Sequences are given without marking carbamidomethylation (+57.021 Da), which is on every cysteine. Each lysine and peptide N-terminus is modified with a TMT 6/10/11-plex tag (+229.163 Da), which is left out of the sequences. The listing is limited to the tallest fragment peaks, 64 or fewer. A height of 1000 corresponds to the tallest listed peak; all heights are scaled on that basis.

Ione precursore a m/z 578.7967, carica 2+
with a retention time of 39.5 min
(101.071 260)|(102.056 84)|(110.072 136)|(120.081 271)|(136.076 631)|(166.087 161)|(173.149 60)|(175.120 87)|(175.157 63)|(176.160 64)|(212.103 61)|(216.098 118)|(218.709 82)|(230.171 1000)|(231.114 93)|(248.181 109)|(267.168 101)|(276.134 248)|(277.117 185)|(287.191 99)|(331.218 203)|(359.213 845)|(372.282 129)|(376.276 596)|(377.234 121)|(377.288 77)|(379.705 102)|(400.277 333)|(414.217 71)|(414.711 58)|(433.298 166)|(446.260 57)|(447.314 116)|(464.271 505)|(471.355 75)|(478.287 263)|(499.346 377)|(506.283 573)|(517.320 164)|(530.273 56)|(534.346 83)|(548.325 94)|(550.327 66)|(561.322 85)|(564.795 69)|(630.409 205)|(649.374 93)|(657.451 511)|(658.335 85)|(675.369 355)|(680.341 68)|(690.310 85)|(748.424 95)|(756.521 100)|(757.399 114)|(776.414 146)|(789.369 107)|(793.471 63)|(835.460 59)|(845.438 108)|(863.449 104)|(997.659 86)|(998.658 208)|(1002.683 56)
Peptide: FSPNTSQF
Chance of being right: 99%
Mods: only the fixed ones
Elemental formula: C50[13C]4H78N11[15N]O16
Theoretical neutral mass: 1155.5763 Da
Error: +2.2 ppm
Neutral mass: 1155.579 Da
Order taken from the database: none
Labelled peaks:
101.07: imm. Q
120.08: imm. F
166.09: y1
230.17: whole tag
276.13: y2-18
277.12: y2-17
377.23: b1
446.26: b2-18
464.27: b2
561.32: b3
658.34: b4-17
675.37: b4
748.42: a5
776.41: b5
845.44: b6-18
863.45: b6

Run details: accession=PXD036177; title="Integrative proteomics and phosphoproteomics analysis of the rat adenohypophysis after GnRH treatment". Species of origin: Rattus norvegicus. Experimental condition: material: adenohypophysis; multiplexed conditions: negative control and GnRH (gonadorelin) treated. The enzyme used for digestion was trypsin. Instrument and fragmentation method: Q Exactive HF, HCD.